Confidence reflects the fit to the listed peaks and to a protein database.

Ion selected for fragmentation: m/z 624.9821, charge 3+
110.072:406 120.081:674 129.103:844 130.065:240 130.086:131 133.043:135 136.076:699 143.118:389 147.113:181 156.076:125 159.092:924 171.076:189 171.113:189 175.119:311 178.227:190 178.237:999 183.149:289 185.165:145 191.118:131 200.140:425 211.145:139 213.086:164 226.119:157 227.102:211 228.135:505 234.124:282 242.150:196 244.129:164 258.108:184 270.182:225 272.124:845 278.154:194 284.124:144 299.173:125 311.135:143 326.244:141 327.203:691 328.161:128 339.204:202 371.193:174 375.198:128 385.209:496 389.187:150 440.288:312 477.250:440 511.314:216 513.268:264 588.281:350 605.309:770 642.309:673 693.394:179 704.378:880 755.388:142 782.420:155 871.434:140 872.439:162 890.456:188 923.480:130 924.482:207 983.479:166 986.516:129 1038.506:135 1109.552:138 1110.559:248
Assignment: [Carbamyl]-LDLQEINNWVQAQMK
Match confidence: 90%
Other candidates: nothing close
Molecular formula: C81H129N23O26S; Calculated monoisotopic mass: 1871.9200 Da; Matched intensity: 49%; Bond coverage: 11 of 14; From protein: Pigment epithelium-derived factor (SERPINF1, P36955); Observed mass: 1871.924 Da; Residues whose order the peaks leave open: L1-D2, A12-Q13
Interpreted peaks: [(147.113, "y1+ +K"), (278.154, "y2+ +M"), (477.250, "y4+ +AQ"), (605.309, "y5+ +Q"), (704.378, "y6+ +V"), (890.456, "y7+ +W"), (272.124, "b2+ +[Carbamyl]-LD"), (385.209, "b3+ +L"), (513.268, "b4+ +Q"), (642.309, "b5+ +E"), (755.388, "b6+ +I"), (983.479, "b8+ +NN"), (130.086, "y1-NH3+"), (389.187, "y3-NH3+"), (588.281, "y5-NH3+"), (129.103, "a1+"), (244.129, "a2+"), (200.140, "IN-CO internal"), (228.135, "IN internal"), (242.150, "LQ internal"), (258.108, "QE internal"), (299.173, "VQA internal"), (328.161, "QAQ internal"), (371.193, "LQE internal"), (159.092, "imm(W)")]

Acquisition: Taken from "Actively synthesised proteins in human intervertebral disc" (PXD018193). Biological source: Homo sapiens. Recorded for this sample: material: annulus fibrosus; clinical group: adolescent idiopathic scoliosis (young, non-degenerated); treatment: ex vivo explant culture with heavy arginine and lysine in hypoxia (1% oxygen); time: 7 days; medium: arginine- and lysine-free alpha-MEM with 10% dialysed FBS, Arg6 and Lys4. The proteins were cleaved with trypsin. Mass spectrometer: Orbitrap Fusion Lumos. Fragmentation method: HCD.